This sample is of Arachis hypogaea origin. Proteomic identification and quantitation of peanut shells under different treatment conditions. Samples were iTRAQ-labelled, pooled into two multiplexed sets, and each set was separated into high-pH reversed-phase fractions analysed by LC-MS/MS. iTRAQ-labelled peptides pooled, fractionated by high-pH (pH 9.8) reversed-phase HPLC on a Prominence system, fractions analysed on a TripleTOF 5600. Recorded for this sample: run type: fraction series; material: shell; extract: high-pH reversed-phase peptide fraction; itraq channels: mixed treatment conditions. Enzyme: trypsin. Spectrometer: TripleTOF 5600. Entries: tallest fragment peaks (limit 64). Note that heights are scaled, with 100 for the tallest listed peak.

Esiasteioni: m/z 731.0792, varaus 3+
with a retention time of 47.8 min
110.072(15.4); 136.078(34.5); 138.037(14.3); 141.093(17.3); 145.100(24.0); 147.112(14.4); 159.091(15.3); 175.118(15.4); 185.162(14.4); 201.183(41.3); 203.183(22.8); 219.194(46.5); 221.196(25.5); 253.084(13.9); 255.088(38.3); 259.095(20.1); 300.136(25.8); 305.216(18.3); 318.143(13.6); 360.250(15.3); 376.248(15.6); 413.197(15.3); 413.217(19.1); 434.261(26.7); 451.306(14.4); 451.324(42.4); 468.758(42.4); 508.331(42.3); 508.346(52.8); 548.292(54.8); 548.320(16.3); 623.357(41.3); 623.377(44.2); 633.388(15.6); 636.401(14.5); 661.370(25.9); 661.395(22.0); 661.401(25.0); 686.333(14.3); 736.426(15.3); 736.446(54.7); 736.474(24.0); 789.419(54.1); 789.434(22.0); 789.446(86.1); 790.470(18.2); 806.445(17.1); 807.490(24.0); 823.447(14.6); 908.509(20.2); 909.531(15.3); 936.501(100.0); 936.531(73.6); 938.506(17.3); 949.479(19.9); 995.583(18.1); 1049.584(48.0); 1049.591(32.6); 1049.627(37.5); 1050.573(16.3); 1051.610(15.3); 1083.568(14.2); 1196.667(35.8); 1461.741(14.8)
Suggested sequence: [iTRAQ8plex]-ENIQFIFSTALDGK[iTRAQ8plex] - fairly confident, 95%
Modified residues: an iTRAQ 8-plex tag on the N-terminus and an iTRAQ 8-plex tag on K14; Formula: C86[13C]14H159N23[15N]2O29; Monoisotopic mass: 2190.2146 Da; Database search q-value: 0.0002; Order taken from the database: S8-T9
Peak annotations: 451.324: y1 +K[iTRAQ8plex]; 508.346: y2 +G; 623.357: y3 +D; 736.446: y4 +L; 807.490: y5 +A; 995.583: y7 +ST; 434.261: b1 +[iTRAQ8plex]-E; 548.292: b2 +N; 661.370: b3 +I; 789.446: b4 +Q; 936.501: b5 +F; 1049.591: b6 +I; 1196.667: b7 +F; 790.470: y5-NH3; 633.388: a3